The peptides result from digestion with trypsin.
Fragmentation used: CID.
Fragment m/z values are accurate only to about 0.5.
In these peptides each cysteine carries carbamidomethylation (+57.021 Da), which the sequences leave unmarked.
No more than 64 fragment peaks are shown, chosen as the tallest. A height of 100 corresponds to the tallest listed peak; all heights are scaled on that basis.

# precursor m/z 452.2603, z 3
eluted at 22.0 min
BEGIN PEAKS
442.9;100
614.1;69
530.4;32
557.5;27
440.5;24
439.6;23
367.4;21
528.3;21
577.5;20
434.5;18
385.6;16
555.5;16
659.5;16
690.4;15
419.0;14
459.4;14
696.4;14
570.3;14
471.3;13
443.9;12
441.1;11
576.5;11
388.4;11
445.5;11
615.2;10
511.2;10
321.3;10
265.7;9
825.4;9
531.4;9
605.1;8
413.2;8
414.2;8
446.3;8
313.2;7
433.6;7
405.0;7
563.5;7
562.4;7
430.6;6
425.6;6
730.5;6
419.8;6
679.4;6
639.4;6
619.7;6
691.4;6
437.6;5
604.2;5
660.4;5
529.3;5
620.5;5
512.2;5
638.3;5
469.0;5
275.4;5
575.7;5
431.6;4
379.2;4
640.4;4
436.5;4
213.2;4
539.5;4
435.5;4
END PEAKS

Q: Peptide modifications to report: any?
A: No.

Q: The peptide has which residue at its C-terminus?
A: Lysine, symbol K.

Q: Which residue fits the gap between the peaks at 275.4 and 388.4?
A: The observed gap, 113.0, agrees with the residue mass of leucine or isoleucine (L/I), 113.1.

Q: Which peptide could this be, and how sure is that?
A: KLNDGPAEAAIKK
How sure: almost certain, 99%

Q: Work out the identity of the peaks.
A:
y5++: 265.7
y2+: 275.4
b6++: 313.2
y3+: 388.4
b8++: 413.2
y9++: 442.9
y4+: 459.4
b4+: 471.3
b5+: 528.3
b5+ isotope: 529.3
y5+: 530.4
y5+ isotope: 531.4
y11++: 557.5
b12++ or y12-H2O++: 605.1
y12++: 614.1
y6+: 659.5
y6+ isotope: 660.4
b7-NH3+: 679.4
b7+: 696.4
y7+: 730.5
b8+: 825.4

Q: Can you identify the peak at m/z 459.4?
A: The ion y4+ accounts for m/z 459.4: the last 4 residues (AIKK), charge 1+.

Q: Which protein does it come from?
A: Outer dynein arm-docking complex subunit 4 (A0A8W8L5T0), residues 474 to 486 (not unique: other genes encoding it, 1).